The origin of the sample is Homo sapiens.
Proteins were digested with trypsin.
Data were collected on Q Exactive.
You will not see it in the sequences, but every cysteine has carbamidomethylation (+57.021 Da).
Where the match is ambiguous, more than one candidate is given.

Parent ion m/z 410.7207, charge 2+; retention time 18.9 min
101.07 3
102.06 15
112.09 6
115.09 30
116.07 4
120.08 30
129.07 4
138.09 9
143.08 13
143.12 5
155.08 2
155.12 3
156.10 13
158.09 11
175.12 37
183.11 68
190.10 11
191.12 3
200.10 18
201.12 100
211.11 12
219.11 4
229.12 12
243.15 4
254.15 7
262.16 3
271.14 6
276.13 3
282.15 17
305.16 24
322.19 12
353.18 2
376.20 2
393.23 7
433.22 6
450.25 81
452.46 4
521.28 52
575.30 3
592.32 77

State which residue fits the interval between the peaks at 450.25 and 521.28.
The residue mass of alanine (A) is 71.04, which matches the gap of 71.03.

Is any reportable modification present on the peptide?
No modification to report.

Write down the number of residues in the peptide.
Residue count: 8.

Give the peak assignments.
* 175.12 = y1
* 322.19 = y2
* 393.23 = y3
* 450.25 = y4
* 521.28 = y5
* 592.32 = y6
* 229.12 = b2
* 158.09 = y1-NH3
* 305.16 = y2-NH3
* 376.20 = y3-NH3
* 433.22 = y4-NH3
* 575.30 = y6-NH3
* 211.11 = b2-H2O
* 282.15 = b3-H2O
* 353.18 = b4-H2O
* 102.06 = a1
* 201.12 = a2
* 101.07 = int AG-CO
* 115.09 = int AA-CO
* 129.07 = int AG
* 143.08 = int AA
* 191.12 = int AF-CO
* 200.10 = int AAG
* 219.11 = int AF
* 271.14 = int AAGA
* 276.13 = int GAF
* 112.09 = imm(R-NH3)
* 120.08 = imm(F)

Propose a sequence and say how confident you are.
EVAAGAFR, probability 99%

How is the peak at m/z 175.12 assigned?
The signal at m/z 175.12 is annotated y1: the last residue (R), charge 1+.